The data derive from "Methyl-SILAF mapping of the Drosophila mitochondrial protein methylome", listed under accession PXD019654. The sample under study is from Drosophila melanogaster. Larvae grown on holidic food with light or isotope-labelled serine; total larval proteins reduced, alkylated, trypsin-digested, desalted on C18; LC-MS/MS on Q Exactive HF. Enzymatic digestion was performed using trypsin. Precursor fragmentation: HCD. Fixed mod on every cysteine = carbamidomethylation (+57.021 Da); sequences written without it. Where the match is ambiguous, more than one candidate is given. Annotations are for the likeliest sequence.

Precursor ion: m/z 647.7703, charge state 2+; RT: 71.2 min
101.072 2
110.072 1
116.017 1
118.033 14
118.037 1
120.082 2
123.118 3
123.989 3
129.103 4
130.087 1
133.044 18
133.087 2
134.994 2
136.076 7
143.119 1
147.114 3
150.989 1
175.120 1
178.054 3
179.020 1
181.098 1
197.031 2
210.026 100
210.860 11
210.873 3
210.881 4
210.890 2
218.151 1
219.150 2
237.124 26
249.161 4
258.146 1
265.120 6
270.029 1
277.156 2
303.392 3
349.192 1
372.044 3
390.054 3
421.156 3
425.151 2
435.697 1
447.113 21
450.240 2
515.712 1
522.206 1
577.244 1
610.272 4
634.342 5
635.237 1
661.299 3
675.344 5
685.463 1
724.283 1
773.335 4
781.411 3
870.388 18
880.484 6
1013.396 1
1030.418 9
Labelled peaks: 147.11 [y1 +K]; 218.15 [y2 +A]; 349.19 [y3 +M]; 450.24 [y4 +T]; 610.27 [y5 +C]; 773.34 [y6 +Y]; 870.39 [y7 +P]; 435.70 [y7^2+]; 1030.42 [y8 +C]; 515.71 [y8^2+]; 265.12 [b2 +TY]; 425.15 [b3 +C]; 522.21 [b4 +P]; 129.10 [y1-H2O]; 130.09 [y1-NH3]; 1013.40 [y8-NH3]; 237.12 [a2]; 421.16 [internal YCP]; 724.28 [internal PYCTMA]; 133.04 [immonium C(cam)]; 136.08 [immonium Y]
Shortlist:
1) TYCPYCTMAK - 0.99
Mods: only the fixed ones; Bonds covered: 8 of 9; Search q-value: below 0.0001; Order not fixed by the main ion series: T1-Y2